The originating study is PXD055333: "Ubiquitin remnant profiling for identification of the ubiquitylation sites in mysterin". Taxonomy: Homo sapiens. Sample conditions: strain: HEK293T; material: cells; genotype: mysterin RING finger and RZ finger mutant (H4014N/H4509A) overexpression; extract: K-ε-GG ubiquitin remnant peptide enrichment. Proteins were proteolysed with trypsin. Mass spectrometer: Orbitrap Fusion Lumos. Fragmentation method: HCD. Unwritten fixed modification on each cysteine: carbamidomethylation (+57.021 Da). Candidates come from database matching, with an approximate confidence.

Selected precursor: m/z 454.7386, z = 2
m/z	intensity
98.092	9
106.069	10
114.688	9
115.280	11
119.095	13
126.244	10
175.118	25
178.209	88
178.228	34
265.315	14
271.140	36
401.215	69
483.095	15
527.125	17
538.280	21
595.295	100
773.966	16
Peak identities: 595.30 [y5]; 401.22 [y3]; 175.12 [y1]; 538.28 [y4]
Candidate peptides:
1) AK[+114.0429]GHPER (confidence 99%)
Modifications: a diglycine remnant of ubiquitin on K2 | Calculated mass: 907.4624 Da | Backbone bonds with an ion: 4 of 6 | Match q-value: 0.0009 | Observed mass: 907.463 Da | Residues the ladder does not order: A1-K2, P5-E6